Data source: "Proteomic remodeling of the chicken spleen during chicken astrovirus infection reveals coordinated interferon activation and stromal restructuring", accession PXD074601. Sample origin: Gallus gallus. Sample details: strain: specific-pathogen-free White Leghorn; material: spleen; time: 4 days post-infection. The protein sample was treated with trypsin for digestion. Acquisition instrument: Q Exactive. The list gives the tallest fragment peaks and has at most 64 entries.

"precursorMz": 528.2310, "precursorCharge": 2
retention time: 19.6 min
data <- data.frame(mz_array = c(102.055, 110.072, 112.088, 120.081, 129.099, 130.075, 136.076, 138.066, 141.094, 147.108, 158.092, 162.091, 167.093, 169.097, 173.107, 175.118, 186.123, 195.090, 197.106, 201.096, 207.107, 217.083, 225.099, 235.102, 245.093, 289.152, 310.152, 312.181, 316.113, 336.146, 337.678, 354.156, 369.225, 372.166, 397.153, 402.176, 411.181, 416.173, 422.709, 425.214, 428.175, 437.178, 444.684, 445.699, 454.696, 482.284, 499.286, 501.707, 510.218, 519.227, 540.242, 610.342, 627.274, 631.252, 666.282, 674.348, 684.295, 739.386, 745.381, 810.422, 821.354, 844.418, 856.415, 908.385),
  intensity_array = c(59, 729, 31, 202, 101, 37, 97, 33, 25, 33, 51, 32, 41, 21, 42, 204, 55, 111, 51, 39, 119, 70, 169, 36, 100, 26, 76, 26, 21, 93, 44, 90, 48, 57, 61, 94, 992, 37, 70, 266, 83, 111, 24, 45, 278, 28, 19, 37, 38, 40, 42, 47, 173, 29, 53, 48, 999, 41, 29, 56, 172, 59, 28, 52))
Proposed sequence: FSHGSDYSR
Match probability: 0.99
Formula: C45H62N14O16; Calculated monoisotopic mass: 1054.4468 Da; Mass error: +0.6 ppm; Backbone bonds with an ion: 7 of 8; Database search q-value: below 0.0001; Taxon: Gallus gallus; Residues whose order the peaks leave open: Y7-S8
Annotation: H immonium 110.072, R-NH3 immonium 112.088, F immonium 120.081, Y immonium 136.076, y(1)-NH3 158.092, int(HG-CO) 167.093, y(1) 175.118, int(HG) 195.090, int(SH) 225.099, b(3)-H2O 354.156, b(3) 372.166, y(7)-H2O++ 402.176, y(7)++ 411.181, y(3) 425.214, y(8)++ 454.696, precursor-H2O++ 519.227, y(4) 540.242, y(5) 627.274, b(6) 631.252, y(6)-H2O 666.282, y(6) 684.295, y(7) 821.354, y(8) 908.385